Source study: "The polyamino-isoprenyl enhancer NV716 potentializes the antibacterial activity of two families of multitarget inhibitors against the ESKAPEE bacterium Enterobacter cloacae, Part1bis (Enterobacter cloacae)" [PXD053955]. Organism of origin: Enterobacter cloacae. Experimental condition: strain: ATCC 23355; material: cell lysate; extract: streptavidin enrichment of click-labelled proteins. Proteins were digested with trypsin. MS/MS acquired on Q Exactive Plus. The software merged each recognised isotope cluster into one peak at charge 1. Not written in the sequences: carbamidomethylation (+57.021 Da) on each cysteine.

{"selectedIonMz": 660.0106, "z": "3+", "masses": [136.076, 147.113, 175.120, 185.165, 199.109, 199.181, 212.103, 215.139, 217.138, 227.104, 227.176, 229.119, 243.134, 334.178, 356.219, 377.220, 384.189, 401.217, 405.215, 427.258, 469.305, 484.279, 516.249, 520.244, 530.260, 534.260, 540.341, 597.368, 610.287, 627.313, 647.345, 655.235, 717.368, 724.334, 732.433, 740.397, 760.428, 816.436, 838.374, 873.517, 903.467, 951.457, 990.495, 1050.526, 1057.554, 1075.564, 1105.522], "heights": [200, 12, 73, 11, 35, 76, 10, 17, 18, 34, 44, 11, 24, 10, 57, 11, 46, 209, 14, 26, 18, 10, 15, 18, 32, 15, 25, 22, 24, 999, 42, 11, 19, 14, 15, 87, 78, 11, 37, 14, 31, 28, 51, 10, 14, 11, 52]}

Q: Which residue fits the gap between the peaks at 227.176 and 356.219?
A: Observed 129.043, residue mass 129.043, matched to glutamate (E).

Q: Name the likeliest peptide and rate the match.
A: IIELAGYLDSYIPEPER
Confidence: very strong, 99%
Alternatives: none found

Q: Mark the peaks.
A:
- y1, 175.12
- y3, 401.22
- y4, 530.26
- y5, 627.31
- y6, 740.40
- y7, 903.47
- y8, 990.50
- y9, 1105.52
- b2, 227.18
- b3, 356.22
- b4, 469.31
- b5, 540.34
- b6, 597.37
- b7, 760.43
- b8, 873.52
- b10, 1075.56
- y3-NH3, 384.19
- y5-NH3, 610.29
- b10-H2O, 1057.55
- a2, 199.18
- a7, 732.43
- PE-CO internal, 199.11
- IE-CO internal, 215.14
- PE internal, 227.10
- LD internal, 229.12
- IE internal, 243.13
- GYL internal, 334.18
- LAGY internal, 405.22
- IELA internal, 427.26
- imm(Y), 136.08

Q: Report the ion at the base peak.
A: m/z 627.313 = y5; the last 5 residues (PEPER), charge 1+.

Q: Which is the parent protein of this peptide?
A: Elongation factor Tu (tuf1, A0A377LNW2), residues 189 to 205 (other genes whose proteins hold it: 2).

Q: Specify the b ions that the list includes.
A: b2, b3, b4, b5, b6, b7, b8 and b10.